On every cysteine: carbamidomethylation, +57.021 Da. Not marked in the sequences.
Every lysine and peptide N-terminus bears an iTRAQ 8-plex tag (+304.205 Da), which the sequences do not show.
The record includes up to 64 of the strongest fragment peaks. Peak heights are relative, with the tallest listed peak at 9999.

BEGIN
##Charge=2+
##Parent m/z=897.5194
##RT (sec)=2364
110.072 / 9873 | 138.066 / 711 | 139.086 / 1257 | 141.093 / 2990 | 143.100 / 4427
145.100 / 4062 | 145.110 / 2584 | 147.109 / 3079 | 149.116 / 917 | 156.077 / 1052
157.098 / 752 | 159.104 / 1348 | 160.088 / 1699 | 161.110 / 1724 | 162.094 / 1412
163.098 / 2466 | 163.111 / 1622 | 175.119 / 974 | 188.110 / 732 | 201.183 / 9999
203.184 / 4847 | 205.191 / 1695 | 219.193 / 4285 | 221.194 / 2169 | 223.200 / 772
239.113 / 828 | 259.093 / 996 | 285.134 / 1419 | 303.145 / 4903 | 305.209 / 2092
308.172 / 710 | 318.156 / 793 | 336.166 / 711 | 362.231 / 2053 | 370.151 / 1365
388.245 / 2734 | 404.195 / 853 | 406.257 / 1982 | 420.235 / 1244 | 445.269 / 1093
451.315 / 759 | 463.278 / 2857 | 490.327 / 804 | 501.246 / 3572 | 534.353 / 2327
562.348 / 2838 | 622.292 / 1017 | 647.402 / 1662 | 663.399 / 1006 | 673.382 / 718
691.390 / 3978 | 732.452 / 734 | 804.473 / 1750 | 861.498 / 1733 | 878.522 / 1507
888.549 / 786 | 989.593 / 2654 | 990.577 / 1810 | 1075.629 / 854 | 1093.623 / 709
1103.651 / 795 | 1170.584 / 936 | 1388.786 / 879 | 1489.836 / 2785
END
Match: TGVELGKPTHF [99%]
Monoisotopic mass: 1793.0297 Da | Precursor error: -3.0 ppm | Share of listed intensity explained: 37% | Termini: one end was not made by the enzyme | Residues whose order the peaks leave open: H10-F11
Peak annotations: [(110.07, "imm H"), (285.13, "y2-18"), (303.15, "y2"), (318.16, "int. PTH-18"), (336.17, "int. PTH"), (404.20, "y3"), (406.26, "b1"), (445.27, "b2-18"), (463.28, "b2"), (501.25, "y4"), (534.35, "a3"), (562.35, "b3"), (647.40, "b7^2"), (663.40, "a4"), (673.38, "b4-18"), (691.39, "b4"), (732.45, "int. ELGK"), (804.47, "b5"), (861.50, "b6"), (990.58, "y6"), (1103.65, "y7"), (1388.79, "y10")]

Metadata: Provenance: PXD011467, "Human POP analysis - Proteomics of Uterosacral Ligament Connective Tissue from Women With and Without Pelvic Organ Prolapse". Source organism: Homo sapiens. Recorded for this sample: material: uterosacral ligament connective tissue. The enzyme used for digestion was trypsin. Instrument = Q Exactive.